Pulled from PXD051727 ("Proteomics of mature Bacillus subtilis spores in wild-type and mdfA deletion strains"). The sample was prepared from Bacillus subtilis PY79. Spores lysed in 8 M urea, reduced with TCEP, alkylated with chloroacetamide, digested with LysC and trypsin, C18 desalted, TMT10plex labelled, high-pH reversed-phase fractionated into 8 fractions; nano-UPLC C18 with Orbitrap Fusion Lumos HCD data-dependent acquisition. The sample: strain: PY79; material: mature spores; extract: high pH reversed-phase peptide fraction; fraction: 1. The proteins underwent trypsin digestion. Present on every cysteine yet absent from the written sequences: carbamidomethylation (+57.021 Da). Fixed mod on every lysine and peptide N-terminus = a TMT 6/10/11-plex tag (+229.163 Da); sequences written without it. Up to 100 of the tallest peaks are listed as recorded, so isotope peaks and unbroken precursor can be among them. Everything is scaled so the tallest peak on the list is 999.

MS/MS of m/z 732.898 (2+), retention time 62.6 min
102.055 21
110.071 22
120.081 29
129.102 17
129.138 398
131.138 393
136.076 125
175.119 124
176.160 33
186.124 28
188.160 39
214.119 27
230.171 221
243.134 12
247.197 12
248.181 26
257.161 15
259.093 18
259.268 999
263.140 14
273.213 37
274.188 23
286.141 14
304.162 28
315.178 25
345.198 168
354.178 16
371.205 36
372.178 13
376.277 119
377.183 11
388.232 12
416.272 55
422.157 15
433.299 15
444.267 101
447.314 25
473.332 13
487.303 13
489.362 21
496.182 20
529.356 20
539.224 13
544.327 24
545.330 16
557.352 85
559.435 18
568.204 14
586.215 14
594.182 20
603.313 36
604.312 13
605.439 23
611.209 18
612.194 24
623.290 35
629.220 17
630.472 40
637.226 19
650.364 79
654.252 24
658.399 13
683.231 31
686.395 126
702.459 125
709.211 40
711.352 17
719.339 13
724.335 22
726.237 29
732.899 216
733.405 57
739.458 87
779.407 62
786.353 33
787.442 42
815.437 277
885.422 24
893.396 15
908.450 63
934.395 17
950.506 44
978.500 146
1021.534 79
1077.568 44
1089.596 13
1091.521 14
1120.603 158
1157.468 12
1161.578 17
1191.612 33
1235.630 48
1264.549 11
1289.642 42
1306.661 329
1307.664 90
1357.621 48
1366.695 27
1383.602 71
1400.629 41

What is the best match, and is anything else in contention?
#1 DVIEEYVNVR, probability 99%

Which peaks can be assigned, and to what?
129.14 -> tag reporter, 131.14 -> tag reporter, 815.44 -> b5, 230.17 -> cleaved tag, 732.90 -> p++, 345.20 -> b1, 1120.60 -> y9, 978.50 -> b6, 686.40 -> b4, 136.08 -> Imm-Y, 175.12 -> y1, 444.27 -> b2, 557.35 -> b3, 1021.53 -> y8, 650.36 -> y5, 908.45 -> y7, 779.41 -> y6, 733.41 -> p++ 13C, 416.27 -> a2, 950.51 -> a6, 1077.57 -> b7, 787.44 -> a5, 371.21 -> y3-NH3, 1191.61 -> b8, 274.19 -> y2, 102.06 -> Imm-E, 529.36 -> a3, 257.16 -> y2-NH3, 422.16 -> internal EEY, 487.30 -> y4, 658.40 -> a4, 372.18 -> internal IEE, 388.23 -> y3, 377.18 -> internal YVN